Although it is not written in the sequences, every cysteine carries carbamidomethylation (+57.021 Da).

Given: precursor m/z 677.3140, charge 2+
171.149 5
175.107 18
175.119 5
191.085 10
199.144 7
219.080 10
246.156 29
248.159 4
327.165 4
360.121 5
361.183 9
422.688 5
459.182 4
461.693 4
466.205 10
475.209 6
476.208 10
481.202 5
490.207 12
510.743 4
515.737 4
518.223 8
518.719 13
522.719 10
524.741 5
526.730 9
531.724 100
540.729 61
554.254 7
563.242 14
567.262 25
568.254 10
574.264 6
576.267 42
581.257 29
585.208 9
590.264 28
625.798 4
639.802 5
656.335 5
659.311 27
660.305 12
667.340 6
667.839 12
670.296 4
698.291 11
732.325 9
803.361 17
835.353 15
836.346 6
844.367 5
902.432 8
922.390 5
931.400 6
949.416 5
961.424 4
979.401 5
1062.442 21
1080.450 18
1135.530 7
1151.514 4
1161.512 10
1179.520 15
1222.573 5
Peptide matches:
1. MSGGDHIHSGTVVG (prob. 99%)
Mods: none
Monoisotopic mass: 1352.6143 Da
Share of listed intensity explained: 52%
Observed mass: 1352.613 Da
Termini: one end was not made by the enzyme
Identified fragments: 175.107 y2+; 656.335 y7+; 1222.573 y13+; 219.080 b2+; 585.208 b6+; 698.291 b7+; 835.353 b8+; 922.390 b9+; 461.693 b9++; 979.401 b10+; 490.207 b10++; 1080.450 b11+; 540.729 b11++; 1179.520 b12+; 590.264 b12++; 639.802 b13++; 481.202 b10-H2O++; 1062.442 b11-H2O+; 531.724 b11-H2O++; 1161.512 b12-H2O+; 581.257 b12-H2O++; 191.085 a2+; 670.296 a7+; 171.149 int VV-CO; 199.144 int VV

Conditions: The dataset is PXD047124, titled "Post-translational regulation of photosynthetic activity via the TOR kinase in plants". The biological material was derived from Nicotiana benthamiana. Sample conditions: material: leaf; treatment: vehicle (DMSO). Protease used: trypsin. Instrument: Q Exactive; fragmentation: HCD.